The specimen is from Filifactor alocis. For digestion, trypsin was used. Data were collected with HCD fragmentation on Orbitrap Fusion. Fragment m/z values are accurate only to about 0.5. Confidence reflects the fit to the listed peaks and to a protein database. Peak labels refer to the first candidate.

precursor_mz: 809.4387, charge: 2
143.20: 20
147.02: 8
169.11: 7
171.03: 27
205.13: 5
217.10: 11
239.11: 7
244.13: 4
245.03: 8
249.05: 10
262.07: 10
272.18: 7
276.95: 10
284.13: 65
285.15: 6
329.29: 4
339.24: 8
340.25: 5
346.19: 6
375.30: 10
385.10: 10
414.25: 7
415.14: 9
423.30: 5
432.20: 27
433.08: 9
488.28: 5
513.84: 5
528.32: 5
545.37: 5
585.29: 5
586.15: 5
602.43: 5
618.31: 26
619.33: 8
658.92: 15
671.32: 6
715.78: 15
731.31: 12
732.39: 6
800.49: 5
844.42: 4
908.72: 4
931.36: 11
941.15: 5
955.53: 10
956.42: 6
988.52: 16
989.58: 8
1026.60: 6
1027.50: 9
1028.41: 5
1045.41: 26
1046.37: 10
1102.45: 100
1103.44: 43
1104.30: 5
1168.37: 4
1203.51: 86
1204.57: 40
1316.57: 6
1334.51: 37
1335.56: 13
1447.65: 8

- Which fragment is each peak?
  147.02 -> y1 +K; 262.07 -> y2 +D; 375.30 -> y3 +L; 432.20 -> y4 +G; 618.31 -> y5 +W; 731.31 -> y6 +L; 844.42 -> y7 +L; 931.36 -> y8 +S; 988.52 -> y9 +G; 1045.41 -> y10 +G; 1102.45 -> y11 +G; 1203.51 -> y12 +T; 1334.51 -> y13 +M; 1447.65 -> y14 +L; 171.03 -> b2 +GI; 284.13 -> b3 +L; 415.14 -> b4 +M; 244.13 -> y2-H2O; 245.03 -> y2-NH3; 414.25 -> y4-H2O; 1027.50 -> y10-H2O; 1316.57 -> y13-H2O; 658.92 -> y13-H2O^2; 143.20 -> a2; 488.28 -> a5; 545.37 -> a6; 800.49 -> precursor-H2O^2; 433.08 -> y4 M+1; 619.33 -> y5 M+1; 732.39 -> y6 M+1; 989.58 -> y9 M+1; 1046.37 -> y10 M+1; 1103.44 -> y11 M+1; 1204.57 -> y12 M+1; 1335.56 -> y13 M+1

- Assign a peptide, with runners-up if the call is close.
  GILMTGGGSLLWGLDK
Probability correct: 0.99
Other possibilities: none found